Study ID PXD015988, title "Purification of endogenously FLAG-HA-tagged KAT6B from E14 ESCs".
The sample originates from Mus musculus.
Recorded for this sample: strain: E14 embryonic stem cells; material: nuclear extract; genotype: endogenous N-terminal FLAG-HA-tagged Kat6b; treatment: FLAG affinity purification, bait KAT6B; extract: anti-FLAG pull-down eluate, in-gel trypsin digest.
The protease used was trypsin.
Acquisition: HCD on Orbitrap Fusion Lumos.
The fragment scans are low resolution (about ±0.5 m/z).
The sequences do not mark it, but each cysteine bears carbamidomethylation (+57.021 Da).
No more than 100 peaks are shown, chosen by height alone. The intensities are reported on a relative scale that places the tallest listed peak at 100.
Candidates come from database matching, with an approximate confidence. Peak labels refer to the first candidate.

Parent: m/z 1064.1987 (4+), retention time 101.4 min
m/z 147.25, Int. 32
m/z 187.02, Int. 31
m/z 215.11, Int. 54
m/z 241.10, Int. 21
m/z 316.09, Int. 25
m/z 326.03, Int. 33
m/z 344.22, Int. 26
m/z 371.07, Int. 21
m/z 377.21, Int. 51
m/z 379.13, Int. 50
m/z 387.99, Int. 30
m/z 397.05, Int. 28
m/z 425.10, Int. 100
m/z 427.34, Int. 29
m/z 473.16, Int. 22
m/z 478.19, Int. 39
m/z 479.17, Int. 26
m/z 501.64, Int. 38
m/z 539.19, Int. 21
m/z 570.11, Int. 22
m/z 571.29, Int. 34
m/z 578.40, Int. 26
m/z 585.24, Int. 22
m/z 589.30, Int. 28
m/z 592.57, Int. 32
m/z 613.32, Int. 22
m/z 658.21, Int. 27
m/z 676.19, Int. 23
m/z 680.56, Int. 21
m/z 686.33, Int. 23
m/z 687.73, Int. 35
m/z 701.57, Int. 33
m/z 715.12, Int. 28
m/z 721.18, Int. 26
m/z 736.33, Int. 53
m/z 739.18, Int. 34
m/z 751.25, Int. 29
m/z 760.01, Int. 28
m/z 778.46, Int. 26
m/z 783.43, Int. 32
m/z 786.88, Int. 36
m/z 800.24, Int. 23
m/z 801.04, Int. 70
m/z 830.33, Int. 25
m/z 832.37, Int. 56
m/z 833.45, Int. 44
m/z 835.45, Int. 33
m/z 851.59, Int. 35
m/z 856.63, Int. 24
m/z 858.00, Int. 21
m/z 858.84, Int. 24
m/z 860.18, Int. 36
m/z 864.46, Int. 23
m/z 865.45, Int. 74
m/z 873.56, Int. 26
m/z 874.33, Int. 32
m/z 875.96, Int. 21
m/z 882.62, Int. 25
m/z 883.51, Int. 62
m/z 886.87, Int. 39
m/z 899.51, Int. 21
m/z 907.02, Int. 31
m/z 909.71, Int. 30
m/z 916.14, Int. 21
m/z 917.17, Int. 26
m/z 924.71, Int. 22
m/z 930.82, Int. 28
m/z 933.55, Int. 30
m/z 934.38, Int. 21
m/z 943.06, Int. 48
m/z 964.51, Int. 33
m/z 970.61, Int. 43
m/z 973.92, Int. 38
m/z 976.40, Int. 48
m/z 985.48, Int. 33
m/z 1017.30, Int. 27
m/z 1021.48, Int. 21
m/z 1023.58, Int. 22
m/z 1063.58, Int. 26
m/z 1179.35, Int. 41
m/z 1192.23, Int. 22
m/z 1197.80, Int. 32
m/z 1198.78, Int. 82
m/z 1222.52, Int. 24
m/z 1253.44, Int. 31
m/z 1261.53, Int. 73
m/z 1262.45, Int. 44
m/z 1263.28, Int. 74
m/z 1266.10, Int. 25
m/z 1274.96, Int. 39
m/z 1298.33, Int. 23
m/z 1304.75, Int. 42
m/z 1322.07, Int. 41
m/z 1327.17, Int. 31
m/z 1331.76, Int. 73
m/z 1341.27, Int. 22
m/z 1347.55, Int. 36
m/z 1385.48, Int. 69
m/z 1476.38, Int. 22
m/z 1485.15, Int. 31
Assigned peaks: 147.25 (y1 +K), 377.21 (y3 +TE), 478.19 (y4 +T), 835.45 (y7 +EEV), 964.51 (y8 +E), 1222.52 (y10 +EE), 1327.17 (y22(2+)), 1385.48 (y35(3+)), 215.11 (b2 +VD), 344.22 (b3 +E), 473.16 (b4 +E), 970.61 (b8), 736.33 (b13(2+)), 801.04 (b14(2+) +E), 865.45 (b15(2+) +E), 187.02 (a2), 316.09 (a3)
Assignment: VDEEDLIRGEEEGEEEGEEEGEREEQEEEEEVTTEK as its M+1 isotope
Conf.: 98%
PTMs: none
Molecular formula: C169H262N44O84
Calculated monoisotopic mass: 4251.7582 Da
Bond coverage: 14 of 35
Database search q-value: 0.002
Protein match: Histone acetyltransferase KAT6B (Kat6b, Q8BRB7)
Position in protein: 1145-1180
Protein's organism: Mus musculus